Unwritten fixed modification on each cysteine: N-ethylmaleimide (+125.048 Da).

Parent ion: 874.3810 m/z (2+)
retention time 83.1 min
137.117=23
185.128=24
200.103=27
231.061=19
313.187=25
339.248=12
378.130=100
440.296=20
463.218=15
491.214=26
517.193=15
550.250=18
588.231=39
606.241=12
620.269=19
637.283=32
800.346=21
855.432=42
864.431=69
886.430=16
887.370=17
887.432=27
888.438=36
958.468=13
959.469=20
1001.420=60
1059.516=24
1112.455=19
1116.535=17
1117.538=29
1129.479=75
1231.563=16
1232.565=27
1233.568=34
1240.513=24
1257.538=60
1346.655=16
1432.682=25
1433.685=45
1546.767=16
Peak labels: y4+ (550.250), y5+ (637.283), y6+ (800.346), y7+ (887.370), y8+ (1001.420), y9+ (1129.479), y10+ (1257.538), b2+ (231.061), b3+ (378.130), b4+ (491.214), y5-NH3+ (620.269), y9-NH3+ (1112.455), y10-NH3+ (1240.513)
Candidates:
  DDFLQQNSYSPYDR	very high
Mods: none | Theoretical neutral mass: 1746.7485 Da | Mass error: -0.6 ppm | Matched intensity: 42% | Bonds covered: 9 of 13 | Protein: V-type proton ATPase catalytic subunit A isoform 1 (Vha68-1, P48602) | Protein positions: 514-527 | Species: Drosophila melanogaster | Measured neutral mass: 1746.747 Da

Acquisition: The biological material was derived from Drosophila melanogaster. Conditions of this sample: strain: S2R+; material: cells; silac mix: Hakai knockdown (heavy) vs lacZ control knockdown (light), forward. Peptides were generated by digestion with trypsin. Setup: Q Exactive Plus, HCD.